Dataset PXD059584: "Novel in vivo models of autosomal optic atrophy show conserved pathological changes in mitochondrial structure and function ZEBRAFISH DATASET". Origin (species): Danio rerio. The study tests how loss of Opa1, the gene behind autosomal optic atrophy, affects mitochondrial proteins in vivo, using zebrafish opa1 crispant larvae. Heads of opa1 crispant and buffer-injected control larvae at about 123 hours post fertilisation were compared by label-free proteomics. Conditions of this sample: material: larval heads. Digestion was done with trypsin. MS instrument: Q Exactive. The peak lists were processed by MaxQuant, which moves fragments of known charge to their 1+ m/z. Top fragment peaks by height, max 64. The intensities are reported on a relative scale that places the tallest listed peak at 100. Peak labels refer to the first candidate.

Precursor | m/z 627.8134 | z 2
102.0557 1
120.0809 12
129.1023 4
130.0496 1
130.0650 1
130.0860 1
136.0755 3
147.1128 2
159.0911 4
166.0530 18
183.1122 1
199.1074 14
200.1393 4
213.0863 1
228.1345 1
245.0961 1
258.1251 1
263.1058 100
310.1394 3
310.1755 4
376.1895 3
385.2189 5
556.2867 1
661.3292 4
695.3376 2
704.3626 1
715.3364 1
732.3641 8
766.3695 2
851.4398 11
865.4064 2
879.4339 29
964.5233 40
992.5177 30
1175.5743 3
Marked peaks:
ion	m/z
y1	166.05
y2	263.11
y3	376.19
b3	385.22
b5	661.33
b6	732.36
b7	879.43
b8	992.52
y2-CH4SO	199.11
y2-H2O	245.10
b6-NH3	715.34
a7	851.44
a8	964.52
Imm-E	102.06
Imm-F	120.08
Hits:
  RIDFEAFLPM(+15.99) | high, 98%
Chemical formula: C58H87N13O16S
Backbone bonds with an ion: 6 of 9
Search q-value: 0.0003
From protein: Fast skeletal muscle myosin light polypeptide 3 (mylz3, Q9I8U7)
Residues: 65-74
Neutral mass: 1253.612 Da
Cleavage: one end was not made by the enzyme
Residues the ladder does not order: R1-D3, F4-E5